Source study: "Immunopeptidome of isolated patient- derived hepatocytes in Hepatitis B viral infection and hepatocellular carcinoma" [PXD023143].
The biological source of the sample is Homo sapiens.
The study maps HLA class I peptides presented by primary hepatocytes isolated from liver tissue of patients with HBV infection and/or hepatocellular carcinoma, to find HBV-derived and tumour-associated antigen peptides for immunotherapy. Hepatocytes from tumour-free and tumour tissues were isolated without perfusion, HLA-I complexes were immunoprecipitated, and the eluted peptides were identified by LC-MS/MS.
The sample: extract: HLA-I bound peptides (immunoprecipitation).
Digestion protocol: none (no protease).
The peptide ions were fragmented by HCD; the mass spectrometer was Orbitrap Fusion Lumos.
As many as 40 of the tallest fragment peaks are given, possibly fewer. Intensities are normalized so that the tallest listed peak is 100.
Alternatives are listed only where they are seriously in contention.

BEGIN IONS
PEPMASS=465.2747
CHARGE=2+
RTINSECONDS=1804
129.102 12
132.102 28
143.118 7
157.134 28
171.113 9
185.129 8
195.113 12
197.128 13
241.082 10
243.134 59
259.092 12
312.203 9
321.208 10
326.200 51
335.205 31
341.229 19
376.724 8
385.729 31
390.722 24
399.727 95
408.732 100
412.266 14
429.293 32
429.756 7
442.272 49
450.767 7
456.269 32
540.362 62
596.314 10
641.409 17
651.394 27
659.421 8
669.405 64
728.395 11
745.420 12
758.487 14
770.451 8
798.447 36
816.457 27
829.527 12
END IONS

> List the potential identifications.
ALRAKEEL
How sure: confident, 99%

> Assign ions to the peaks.
y1+ 132.102
a2+ 157.134
b2+ 185.129
internal EE-H2O 241.082
y2-H2O+ 243.134
internal EE 259.092
b6-H2O++ 326.200
b6++ 335.205
b3+ 341.229
b7-H2O++ 390.722
b7++ 399.727
b4+ 412.266
y7++ 429.756
p-H2O++ 456.269
b5+ 540.362
a6+ 641.409
b6-H2O+ 651.394
b6+ 669.405
y6-NH3+ 728.395
y6+ 745.420
a7+ 770.451
b7+ 798.447

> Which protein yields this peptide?
Ezrin (EZR, P15311), residues 396 to 403.